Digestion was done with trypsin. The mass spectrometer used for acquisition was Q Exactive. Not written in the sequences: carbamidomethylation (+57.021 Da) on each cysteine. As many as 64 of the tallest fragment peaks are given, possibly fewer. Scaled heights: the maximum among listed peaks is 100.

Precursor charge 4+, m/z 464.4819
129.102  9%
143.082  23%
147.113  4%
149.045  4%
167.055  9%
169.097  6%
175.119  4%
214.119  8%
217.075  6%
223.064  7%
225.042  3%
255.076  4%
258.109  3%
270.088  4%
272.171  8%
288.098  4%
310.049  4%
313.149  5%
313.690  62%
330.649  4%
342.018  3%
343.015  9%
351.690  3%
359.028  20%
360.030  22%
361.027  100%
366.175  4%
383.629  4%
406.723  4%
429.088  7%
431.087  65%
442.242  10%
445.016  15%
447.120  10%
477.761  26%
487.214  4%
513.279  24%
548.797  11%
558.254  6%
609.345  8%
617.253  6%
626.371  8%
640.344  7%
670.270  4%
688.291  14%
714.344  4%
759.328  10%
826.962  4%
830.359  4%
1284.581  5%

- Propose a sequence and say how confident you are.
  SNKDDGAAAAAAADPTRPR
Assignment confidence: 99%

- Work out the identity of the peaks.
  175.119 = y1, 272.171 = y2, 626.371 = y5, 313.690 = y5^2+, 406.723 = y7^2+, 442.242 = y8^2+, 477.761 = y9^2+, 513.279 = y10^2+, 548.797 = y11^2+, 617.253 = b6, 688.291 = b7, 759.328 = b8, 830.359 = b9, 609.345 = y5-NH3, 313.149 = b3-NH3, 214.119 = internal AAA, 258.109 = internal AAD

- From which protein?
  Uncharacterized protein (CHLRE_17g721800v5, A0A2K3CQD9), residues 58 to 76.